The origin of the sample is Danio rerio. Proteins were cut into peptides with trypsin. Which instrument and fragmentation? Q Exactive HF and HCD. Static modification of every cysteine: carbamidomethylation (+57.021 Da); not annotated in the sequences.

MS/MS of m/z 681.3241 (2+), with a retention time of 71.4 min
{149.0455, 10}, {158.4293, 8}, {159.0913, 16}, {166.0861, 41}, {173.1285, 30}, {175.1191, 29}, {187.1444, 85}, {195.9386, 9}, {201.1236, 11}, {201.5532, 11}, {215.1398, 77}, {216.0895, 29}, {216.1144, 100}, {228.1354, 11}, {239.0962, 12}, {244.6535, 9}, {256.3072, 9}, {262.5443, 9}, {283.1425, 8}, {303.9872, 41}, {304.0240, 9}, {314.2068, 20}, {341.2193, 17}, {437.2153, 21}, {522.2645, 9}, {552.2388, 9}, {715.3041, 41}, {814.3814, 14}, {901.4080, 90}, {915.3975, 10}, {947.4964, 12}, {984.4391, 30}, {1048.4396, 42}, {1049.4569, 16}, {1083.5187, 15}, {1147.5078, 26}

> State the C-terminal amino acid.
Arginine, R.

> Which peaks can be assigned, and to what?
175.1191 → y1 +R
437.2153 → y3 +FD
552.2388 → y4 +D
715.3041 → y5 +Y
814.3814 → y6 +V
901.4080 → y7 +S
1048.4396 → y8 +M[+15.9949]
1147.5078 → y9 +V
215.1398 → b2 +TL
314.2068 → b3 +V
984.4391 → y8-64
187.1444 → a2

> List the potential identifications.
1. TLVM[+15.9949]SVYDFDR | very high

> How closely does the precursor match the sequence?
From the calculated m/z, 681.3239, an error of +0.3 ppm follows.

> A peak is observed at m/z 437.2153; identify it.
It is y3 at m/z 437.2153: the last 3 residues (FDR), charge 1+.

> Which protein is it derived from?
Synaptotagmin-2 isoform X1 (syt2a, A0AC58INT1), residues 229 to 239.

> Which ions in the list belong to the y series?
y1, y3, y4, y5, y6, y7, y8 and y9.